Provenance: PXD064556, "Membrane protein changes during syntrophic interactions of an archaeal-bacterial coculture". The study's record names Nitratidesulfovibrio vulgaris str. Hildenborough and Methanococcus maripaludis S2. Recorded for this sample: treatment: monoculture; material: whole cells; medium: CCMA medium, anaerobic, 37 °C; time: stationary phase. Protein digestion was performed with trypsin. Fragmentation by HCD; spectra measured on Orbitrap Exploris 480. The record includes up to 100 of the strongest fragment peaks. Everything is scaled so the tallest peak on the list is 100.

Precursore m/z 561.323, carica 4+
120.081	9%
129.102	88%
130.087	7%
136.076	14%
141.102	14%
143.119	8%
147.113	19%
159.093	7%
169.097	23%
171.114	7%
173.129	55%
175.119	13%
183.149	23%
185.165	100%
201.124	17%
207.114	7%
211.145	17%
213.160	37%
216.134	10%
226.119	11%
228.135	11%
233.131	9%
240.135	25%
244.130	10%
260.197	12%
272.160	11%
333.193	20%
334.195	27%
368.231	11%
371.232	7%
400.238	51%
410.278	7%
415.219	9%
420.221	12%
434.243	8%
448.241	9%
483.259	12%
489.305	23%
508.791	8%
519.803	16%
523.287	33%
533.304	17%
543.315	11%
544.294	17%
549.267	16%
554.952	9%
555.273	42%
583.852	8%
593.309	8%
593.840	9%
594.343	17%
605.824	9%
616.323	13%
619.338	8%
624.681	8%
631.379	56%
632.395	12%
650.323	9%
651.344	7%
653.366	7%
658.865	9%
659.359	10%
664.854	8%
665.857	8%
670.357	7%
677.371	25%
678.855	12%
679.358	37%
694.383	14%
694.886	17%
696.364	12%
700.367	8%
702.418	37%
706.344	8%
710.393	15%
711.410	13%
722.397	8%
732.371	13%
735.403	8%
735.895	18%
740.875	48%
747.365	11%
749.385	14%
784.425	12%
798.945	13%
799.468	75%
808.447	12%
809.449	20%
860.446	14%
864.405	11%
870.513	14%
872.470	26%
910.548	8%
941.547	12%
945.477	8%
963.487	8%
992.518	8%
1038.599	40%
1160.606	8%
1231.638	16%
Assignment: no peptide assigned
Neutral mass: 2241.263 Da